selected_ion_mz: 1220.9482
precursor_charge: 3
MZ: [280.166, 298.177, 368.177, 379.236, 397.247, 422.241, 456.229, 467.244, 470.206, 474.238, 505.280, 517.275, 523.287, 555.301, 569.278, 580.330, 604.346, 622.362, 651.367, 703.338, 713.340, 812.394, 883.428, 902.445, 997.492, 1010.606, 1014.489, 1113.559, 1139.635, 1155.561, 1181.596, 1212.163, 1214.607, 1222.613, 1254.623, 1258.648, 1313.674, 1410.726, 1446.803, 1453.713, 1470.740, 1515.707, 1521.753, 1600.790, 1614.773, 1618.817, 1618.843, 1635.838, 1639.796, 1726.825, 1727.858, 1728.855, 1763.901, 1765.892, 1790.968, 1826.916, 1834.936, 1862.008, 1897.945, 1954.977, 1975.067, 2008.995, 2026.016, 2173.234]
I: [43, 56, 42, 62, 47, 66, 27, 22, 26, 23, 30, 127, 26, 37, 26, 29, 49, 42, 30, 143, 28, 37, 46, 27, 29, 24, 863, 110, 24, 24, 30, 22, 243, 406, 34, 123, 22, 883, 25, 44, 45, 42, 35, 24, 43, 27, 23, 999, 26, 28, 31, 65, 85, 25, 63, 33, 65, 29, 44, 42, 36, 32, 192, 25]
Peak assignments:
| m/z | ion |
|---|---|
| 280.166 | PVT-H2O internal |
| 298.177 | PVT internal |
| 397.247 | PVTV internal |
| 422.241 | PQPV internal |
| 456.229 | b4-H2O |
| 470.206 | PDWA internal |
| 474.238 | b4 |
| 517.275 | y5 |
| 523.287 | PQPVT internal |
| 555.301 | b5-H2O |
| 569.278 | PDWAV internal |
| 622.362 | PQPVTV internal |
| 703.338 | y7 |
| 902.445 | b9 |
| 1014.489 | y10 |
| 1113.559 | y11 |
| 1214.607 | y12 |
| 1258.648 | b12 |
| 1313.674 | y13 |
| 1410.726 | y14 |
| 1453.713 | b14-NH3 |
| 1470.740 | b14 |
| 1521.753 | y15-NH3 |
| 1618.817 | y16-NH3 |
| 1635.838 | y16 |
| 1639.796 | b15-NH3 |
| 1727.858 | b16 |
| 1763.901 | y18 |
| 1826.916 | b17 |
| 1834.936 | y19 |
| 1897.945 | b18 |
| 1954.977 | b19 |
| 2008.995 | b20-NH3 |
| 2026.016 | b20 |
Proposed sequence: IVC(cam)TVTGNGLKDPDWAVAGAPQPVTVPVDADAAAER [highly likely]
Monoisotopic mass: 3659.8254 Da
Cleavages seen: 16 of 35
Protein: Threonine synthase (thrC2, A0ABY3YYI6)
Protein positions: 319-354
Residues the ladder does not order: I1-T4, V5-G9, L10-D12, P13-D14, W15-A16, P21-Q22, P27-D29, A30-D31, A32-R36

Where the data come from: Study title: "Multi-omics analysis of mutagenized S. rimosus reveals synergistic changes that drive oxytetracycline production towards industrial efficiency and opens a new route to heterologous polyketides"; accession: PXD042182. The sample originates from Streptomyces rimosus subsp. rimosus. Recorded for this sample: material: cells. enzyme=trypsin. Acquisition was done on Q Exactive HF. Fragments with a clear isotope pattern were recalculated as singly charged ions.